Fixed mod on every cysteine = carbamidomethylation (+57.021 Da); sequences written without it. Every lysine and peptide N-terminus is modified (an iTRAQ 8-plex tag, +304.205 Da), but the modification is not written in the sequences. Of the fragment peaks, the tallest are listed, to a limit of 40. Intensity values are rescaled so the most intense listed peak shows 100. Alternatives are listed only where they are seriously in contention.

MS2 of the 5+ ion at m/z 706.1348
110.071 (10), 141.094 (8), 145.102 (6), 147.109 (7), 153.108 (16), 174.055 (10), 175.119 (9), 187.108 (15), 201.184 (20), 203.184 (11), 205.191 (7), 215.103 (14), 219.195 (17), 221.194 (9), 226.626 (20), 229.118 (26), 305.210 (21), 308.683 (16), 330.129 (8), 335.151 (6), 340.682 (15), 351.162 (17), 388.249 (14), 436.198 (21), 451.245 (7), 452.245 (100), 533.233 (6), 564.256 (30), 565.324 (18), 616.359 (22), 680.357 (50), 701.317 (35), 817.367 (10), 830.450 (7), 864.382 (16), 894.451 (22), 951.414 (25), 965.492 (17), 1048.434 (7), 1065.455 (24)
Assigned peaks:
m/z 110.07: Imm-H
m/z 175.12: y1
m/z 187.11: internal DV-CO
m/z 215.10: internal DV
m/z 229.12: internal ID
m/z 305.21: tag ion
m/z 330.13: internal DVD
m/z 335.15: y2
m/z 351.16: y5²⁺
m/z 436.20: y3
m/z 452.25: b1
m/z 533.23: y8²⁺
m/z 564.26: y4
m/z 565.32: b2
m/z 616.36: b3-CH4SO
m/z 680.36: b3
m/z 701.32: y5
m/z 830.45: b5-CH4SO
m/z 864.38: y6
m/z 894.45: b5
m/z 951.41: y7
m/z 965.49: b6
m/z 1048.43: y8-NH3
m/z 1065.46: y8
Top candidate: M[Oxidation]IDVDALTDKECDW[Dioxidation]LNSYHQTCR
Confidence in the match: 80%
Competing matches: none in contention
Neutral mass: 3525.638 Da

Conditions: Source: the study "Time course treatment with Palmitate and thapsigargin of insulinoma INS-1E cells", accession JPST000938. Sample species: Rattus rattus. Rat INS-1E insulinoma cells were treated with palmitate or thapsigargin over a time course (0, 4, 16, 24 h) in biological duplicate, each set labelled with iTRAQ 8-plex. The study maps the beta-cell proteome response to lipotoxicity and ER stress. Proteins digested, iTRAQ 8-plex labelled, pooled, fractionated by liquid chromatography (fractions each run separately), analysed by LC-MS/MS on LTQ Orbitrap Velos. Experimental condition: material: INS-1E insulinoma cells; strain: INS-1E. Digestion protease: trypsin. Instrument and fragmentation method: LTQ Orbitrap Velos, HCD.